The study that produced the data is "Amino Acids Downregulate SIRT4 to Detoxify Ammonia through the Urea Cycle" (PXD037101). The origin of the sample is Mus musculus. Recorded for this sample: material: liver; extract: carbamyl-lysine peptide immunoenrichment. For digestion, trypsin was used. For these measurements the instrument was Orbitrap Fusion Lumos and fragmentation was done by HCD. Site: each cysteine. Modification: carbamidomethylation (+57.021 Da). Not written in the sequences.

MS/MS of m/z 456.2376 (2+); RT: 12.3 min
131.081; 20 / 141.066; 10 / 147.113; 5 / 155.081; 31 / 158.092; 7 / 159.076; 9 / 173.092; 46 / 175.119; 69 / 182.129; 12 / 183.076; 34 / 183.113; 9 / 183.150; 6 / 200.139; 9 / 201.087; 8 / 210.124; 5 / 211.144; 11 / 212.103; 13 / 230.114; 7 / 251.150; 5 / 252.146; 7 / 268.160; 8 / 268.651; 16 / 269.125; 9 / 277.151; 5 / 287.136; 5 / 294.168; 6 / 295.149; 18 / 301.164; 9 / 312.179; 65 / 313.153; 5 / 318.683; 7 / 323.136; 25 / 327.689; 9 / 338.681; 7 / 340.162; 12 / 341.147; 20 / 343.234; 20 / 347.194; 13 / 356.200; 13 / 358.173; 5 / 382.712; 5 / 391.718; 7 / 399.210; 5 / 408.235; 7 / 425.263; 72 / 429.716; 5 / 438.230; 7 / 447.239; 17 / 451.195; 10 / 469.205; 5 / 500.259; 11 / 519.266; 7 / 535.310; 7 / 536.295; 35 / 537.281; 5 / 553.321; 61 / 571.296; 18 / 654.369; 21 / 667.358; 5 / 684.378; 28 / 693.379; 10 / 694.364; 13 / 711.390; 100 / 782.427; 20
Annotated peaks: 175.12 (y(1) +R), 312.18 (y(2) +H), 425.26 (y(3) +L), 553.32 (y(4) +Q), 654.37 (y(5) +T), 327.69 (y(5)^2), 711.39 (y(6) +G), 356.20 (y(6)^2), 782.43 (y(7) +A), 391.72 (y(7)^2), 201.09 (b(2) +EA), 158.09 (y(1)-NH3), 294.17 (y(2)-H2O), 295.15 (y(2)-NH3), 408.24 (y(3)-NH3), 535.31 (y(4)-H2O), 536.30 (y(4)-NH3), 268.65 (y(4)-NH3^2), 318.68 (y(5)-H2O^2), 693.38 (y(6)-H2O), 694.36 (y(6)-NH3), 347.19 (y(6)-H2O^2), 382.71 (y(7)-H2O^2), 183.08 (b(2)-H2O), 341.15 (b(4)-H2O), 469.21 (b(5)-H2O), 173.09 (a(2)), 230.11 (a(3)), 447.24 (precursor-H2O^2), 131.08 (int. GT-CO), 141.07 (int. GT-H2O), 159.08 (int. GT), 251.15 (int. LH), 269.13 (int. GTQ-H2O), 287.14 (int. GTQ), 358.17 (int. AGTQ)
Top candidate: EAGTQLHR
Posterior probability: 0.99
Mods: none
Elemental formula: C37H62N14O13
Monoisotopic mass: 910.4621 Da
Intensity explained: 72%
Bond coverage: 7 of 7
Source protein: Peroxisomal sarcosine oxidase (Pipox, Q9D826)
Protein positions: 81-88
Protein's organism: Mus musculus
Precursor neutral mass: 910.461 Da
Order taken from the database: none
Another precursor seems to contribute: QVLATHSR (2+), giving 399.21 (y(3)), 500.26 (y(4)), 571.30 (y(5)), 684.38 (y(6))